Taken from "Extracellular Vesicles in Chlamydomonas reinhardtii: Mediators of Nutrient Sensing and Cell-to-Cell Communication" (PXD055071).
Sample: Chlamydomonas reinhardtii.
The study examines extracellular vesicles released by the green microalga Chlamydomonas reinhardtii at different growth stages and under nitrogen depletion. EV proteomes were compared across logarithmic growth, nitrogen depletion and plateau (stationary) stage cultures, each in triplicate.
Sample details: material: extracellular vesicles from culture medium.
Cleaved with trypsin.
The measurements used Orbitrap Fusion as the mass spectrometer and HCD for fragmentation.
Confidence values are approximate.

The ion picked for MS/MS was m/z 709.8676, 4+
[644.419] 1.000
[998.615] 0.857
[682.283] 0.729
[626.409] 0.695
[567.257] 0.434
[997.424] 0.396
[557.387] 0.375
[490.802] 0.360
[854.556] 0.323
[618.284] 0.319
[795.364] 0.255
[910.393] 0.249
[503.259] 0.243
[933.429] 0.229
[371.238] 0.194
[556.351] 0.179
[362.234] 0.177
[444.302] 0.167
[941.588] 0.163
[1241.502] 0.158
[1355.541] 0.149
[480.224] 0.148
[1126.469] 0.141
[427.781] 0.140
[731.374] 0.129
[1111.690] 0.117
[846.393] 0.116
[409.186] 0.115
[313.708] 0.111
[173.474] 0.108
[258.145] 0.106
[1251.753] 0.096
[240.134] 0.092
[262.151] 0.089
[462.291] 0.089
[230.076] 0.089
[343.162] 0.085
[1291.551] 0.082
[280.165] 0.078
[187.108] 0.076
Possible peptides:
* [TMT6plex]-TIISPLSGLASVLNDESDLDSAM[Oxidation]SR: 99%
Modifications: a TMT 6/10/11-plex tag on the N-terminus and oxidation on M23
Elemental formula: C116[13C]4H203N30[15N]O45S
Monoisotopic mass: 2835.4375 Da
Error: +1.4 ppm
Bonds covered: 18 of 24
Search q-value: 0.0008
Source protein: Uncharacterized protein (CHLRE_02g090050v5, A0A2K3E167)
Position in protein: 362-386
Organism: Chlamydomonas reinhardtii
Neutral mass: 2835.441 Da
Residues the ladder does not order: T1-I2, P5-L6, A10-L13, S24-R25
Ions assigned: 644.419 is b4+, 998.615 is b8+, 682.283 is y6+, 626.409 is b4-H2O+, 567.257 is y5+, 997.424 is y9+, 557.387 is b3+, 854.556 is b6+, 618.284 is y6-CH4SO+, 795.364 is y7+, 910.393 is y8+, 503.259 is y5-CH4SO+, 933.429 is y9-CH4SO+, 444.302 is b2+, 941.588 is b7+, 1241.502 is y11+, 1355.541 is y12+, 480.224 is y4+, 1126.469 is y10+, 731.374 is y7-CH4SO+, 1111.690 is b9+, 846.393 is y8-CH4SO+, 409.186 is y3+, 258.145 is internal LSG, 1251.753 is b11-H2O+, 240.134 is internal LSG-H2O, 262.151 is y2+, 230.076 is internal ND, 343.162 is internal LND, 187.108 is internal SV